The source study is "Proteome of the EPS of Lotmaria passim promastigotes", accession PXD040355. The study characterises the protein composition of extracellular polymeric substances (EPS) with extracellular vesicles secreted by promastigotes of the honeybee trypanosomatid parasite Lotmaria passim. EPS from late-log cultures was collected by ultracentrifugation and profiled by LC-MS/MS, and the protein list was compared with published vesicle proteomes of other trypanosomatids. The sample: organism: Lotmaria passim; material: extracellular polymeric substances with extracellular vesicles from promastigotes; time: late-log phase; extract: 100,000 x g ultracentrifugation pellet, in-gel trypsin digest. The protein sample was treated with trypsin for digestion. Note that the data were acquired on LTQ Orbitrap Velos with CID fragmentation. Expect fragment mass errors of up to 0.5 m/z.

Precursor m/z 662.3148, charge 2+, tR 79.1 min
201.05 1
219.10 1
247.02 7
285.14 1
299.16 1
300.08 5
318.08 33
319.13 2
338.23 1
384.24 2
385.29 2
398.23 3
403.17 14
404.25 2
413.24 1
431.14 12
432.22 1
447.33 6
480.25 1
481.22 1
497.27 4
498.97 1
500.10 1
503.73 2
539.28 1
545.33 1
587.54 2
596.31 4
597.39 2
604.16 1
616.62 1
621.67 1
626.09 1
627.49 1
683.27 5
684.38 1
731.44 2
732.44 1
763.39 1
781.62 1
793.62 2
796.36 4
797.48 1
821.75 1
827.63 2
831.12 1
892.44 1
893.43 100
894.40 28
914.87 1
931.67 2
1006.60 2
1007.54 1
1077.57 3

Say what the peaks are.
- 596.31: y4
- 683.27: y5
- 796.36: y6
- 893.43: y7
- 447.33: y7++
- 1006.60: y8
- 1077.57: y9
- 247.02: b2
- 318.08: b3
- 431.14: b4
- 300.08: b3-H2O
- 403.17: a4
- 432.22: b4 iso1
- 597.39: y4 iso1
- 684.38: y5 iso1
- 797.48: y6 iso1
- 894.40: y7 iso1
- 1007.54: y8 iso1

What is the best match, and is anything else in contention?
MDALPLSEEYR
Estimated confidence: high, 99%

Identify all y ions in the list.
y4, y5, y6, y7, y8 and y9.